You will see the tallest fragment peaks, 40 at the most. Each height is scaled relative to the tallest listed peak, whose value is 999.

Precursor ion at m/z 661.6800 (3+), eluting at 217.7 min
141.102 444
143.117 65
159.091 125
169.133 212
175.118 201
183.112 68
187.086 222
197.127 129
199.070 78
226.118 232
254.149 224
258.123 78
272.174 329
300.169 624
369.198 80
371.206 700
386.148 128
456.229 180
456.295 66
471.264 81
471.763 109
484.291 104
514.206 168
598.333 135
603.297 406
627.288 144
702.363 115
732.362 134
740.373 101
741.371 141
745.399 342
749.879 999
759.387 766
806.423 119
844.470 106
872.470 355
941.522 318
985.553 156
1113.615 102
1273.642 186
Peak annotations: [(175.118, "y1+ +R"), (369.198, "y3+ +GH"), (456.229, "y4+ +S"), (603.297, "y5+ +F"), (702.363, "y6+ +V"), (759.387, "y7+ +G"), (872.470, "y8+ +L"), (985.553, "y9+ +L"), (1113.615, "y10+ +Q"), (1273.642, "y11+ +C(+57.02)"), (749.879, "y13++ +PQ"), (806.423, "y14++ +L"), (300.169, "b2+ +LW"), (371.206, "b3+ +A"), (484.291, "b4+ +L"), (741.371, "y7-H2O+"), (272.174, "a2+"), (456.295, "a4+"), (226.118, "int. PQ"), (258.123, "int. WA"), (386.148, "int. PQC(+57.02)"), (514.206, "int. PQC(+57.02)Q"), (627.288, "int. PQC(+57.02)QL"), (740.373, "int. PQC(+57.02)QLL"), (159.091, "Imm-W")]
Candidate: LWALPQC(+57.02)QLLGVFSGHR via the M+1 peak
Assignment confidence: 90%
Modifications: carbamidomethylation on C7
Elemental formula: C91H140N26O22S
Calculated monoisotopic mass: 1981.0356 Da
Share of listed intensity explained: 71%
Protein: Transducin beta-like protein 3 (TBL3, Q12788)
Precursor neutral mass: 1982.018 Da (M+1 peak)
Order not fixed by the main ion series: L1-W2, P5-Q6, G15-H16

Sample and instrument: The analysed material came from Homo sapiens. Conditions of this sample: material: glioblastoma cell line cells. Fragmented by HCD.